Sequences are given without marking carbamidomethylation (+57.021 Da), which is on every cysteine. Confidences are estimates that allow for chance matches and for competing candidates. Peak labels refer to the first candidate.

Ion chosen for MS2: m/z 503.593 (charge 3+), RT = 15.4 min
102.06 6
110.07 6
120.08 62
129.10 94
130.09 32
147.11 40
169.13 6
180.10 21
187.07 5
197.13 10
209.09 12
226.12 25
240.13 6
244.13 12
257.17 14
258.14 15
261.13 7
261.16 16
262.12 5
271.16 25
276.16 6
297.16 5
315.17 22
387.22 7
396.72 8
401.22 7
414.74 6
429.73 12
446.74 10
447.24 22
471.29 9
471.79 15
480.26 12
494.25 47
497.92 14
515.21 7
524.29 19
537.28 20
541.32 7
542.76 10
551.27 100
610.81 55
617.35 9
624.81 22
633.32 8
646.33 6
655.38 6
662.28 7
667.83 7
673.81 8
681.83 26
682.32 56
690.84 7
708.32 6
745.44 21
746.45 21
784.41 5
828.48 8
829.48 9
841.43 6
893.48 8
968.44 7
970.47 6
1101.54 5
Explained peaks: 147.11 [y1 +K] | 261.16 [y2 +N] | 708.32 [y6] | 968.44 [y8 +PY] | 541.32 [b4] | 271.16 [b4^2+] | 401.22 [b6^2+ +PY] | 429.73 [b7^2+ +G] | 494.25 [b8^2+ +E] | 1101.54 [b9 +N] | 551.27 [b9^2+] | 624.81 [b10^2+ +F] | 681.83 [b11^2+ +N] | 129.10 [y1-18] | 130.09 [y1-17] | 244.13 [y2-17] | 667.83 [y11-18^2+] | 524.29 [b4-17] | 784.41 [b6-17] | 841.43 [b7-17] | 970.47 [b8-17] | 542.76 [b9-17^2+] | 497.92 [precursor-17^3+] | 187.07 [internal GE] | 262.12 [internal NF] | 102.06 [immonium E] | 120.08 [immonium F]
Interpretation: RRVEPYGENFNK
Posterior probability: 99%
Monoisotopic mass: 1507.7532 Da | Matched intensity: 55% | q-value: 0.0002 | Protein: Apolipoprotein A-IV (APOA4, P06727) | Protein positions: 305-316 | Species: Homo sapiens | Residues the ladder does not order: R1-E4, P5-Y6

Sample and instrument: Sample from Homo sapiens. The protease used was trypsin. How were the spectra acquired? On Q Exactive, using HCD.